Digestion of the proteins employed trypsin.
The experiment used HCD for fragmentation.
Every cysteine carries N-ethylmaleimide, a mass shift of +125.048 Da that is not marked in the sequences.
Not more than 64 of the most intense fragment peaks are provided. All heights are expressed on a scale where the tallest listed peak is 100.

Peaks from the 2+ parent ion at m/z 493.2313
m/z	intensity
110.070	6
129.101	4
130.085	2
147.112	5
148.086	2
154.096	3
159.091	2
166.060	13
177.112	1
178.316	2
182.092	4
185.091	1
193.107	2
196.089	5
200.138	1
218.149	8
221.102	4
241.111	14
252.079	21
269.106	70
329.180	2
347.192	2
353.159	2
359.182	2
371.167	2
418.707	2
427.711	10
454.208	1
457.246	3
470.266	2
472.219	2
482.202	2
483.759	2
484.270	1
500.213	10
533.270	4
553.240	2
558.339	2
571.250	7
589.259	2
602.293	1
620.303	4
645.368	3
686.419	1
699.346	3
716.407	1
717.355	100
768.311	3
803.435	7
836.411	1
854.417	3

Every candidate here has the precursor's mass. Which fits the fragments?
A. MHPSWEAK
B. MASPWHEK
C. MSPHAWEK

Answer: A, MHPSWEAK. Matches (b and y ions) = 11 for A, 3 for B and 4 for C.

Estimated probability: 0.99
Fragment annotation: 110.070 -> imm. H, 129.101 -> y1-H2O, 130.085 -> y1-NH3, 147.112 -> y1, 159.091 -> imm. W, 185.091 -> int PS, 200.138 -> y2-H2O, 218.149 -> y2, 241.111 -> a2, 269.106 -> b2, 329.180 -> y3-H2O, 347.192 -> y3, 353.159 -> int PSW-H2O, 359.182 -> y6²⁺, 371.167 -> int PSW, 418.707 -> y7-H2O²⁺, 427.711 -> y7²⁺, 500.213 -> int PSWE, 533.270 -> y4, 571.250 -> int PSWEA, 602.293 -> y5-H2O, 620.303 -> y5, 699.346 -> y6-H2O, 717.355 -> y6, 768.311 -> b6, 836.411 -> y7-H2O, 854.417 -> y7